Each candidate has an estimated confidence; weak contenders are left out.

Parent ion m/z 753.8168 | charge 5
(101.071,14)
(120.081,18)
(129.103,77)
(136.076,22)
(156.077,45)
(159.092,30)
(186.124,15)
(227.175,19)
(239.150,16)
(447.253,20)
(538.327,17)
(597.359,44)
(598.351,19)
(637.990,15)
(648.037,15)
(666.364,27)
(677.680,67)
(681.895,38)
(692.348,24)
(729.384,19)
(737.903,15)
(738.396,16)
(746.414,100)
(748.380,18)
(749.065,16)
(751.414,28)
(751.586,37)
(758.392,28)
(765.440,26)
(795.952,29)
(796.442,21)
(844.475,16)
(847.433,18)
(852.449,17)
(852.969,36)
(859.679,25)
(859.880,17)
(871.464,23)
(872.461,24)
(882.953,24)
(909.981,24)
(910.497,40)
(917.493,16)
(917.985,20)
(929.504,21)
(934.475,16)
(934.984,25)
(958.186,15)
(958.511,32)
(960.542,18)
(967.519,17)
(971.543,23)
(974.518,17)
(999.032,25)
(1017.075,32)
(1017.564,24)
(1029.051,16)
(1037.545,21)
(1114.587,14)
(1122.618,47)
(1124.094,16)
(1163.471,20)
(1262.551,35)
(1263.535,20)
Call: VRPPFPAQSGLWGKPTNINNVETWANVPHILRR
Reliability: very likely, 90%
Formula: C172H266N52O44; Monoisotopic mass: 3764.0176 Da; Precursor mass error: +8.0 ppm; Matched intensity: 33%; Backbone bonds with an ion: 13 of 32; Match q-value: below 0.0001; From protein: NADH:ubiquinone reductase (H+-translocating) (DEACI_0615, A0A8S0WF70); Location: 360-392; Precursor neutral mass: 3764.048 Da; Order taken from the database: V1-F5, P6-A7, S9-G10, W12-K14, P15-N17, T23-W24, A25-R33
Assignments: {"101.071": "immonium Q", "120.081": "b2-NH3 2+", "159.092": "immonium W", "239.150": "b2-NH3", "447.253": "b8 2+", "538.327": "y9 2+", "597.359": "b5", "681.895": "y11 2+", "737.903": "y12-NH3 2+", "746.414": "y12 2+", "765.440": "b7", "795.952": "y13 2+", "852.969": "y14 2+", "872.461": "y22 3+", "909.981": "y15 2+", "917.493": "b17 2+", "958.186": "y25 3+", "1037.545": "b10", "1122.618": "y19 2+"}

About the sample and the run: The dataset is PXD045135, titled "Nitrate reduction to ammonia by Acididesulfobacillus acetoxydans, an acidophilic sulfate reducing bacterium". Source species: Acididesulfobacillus acetoxydans. The sample: strain: DSM 29876; material: cells; medium: anoxic basal medium with glycerol and yeast extract; time: mid-exponential phase; treatment: sulfate as electron acceptor (20 mM sulfate). The proteins were cleaved with trypsin. Instrument and fragmentation method: Orbitrap Exploris 480, HCD.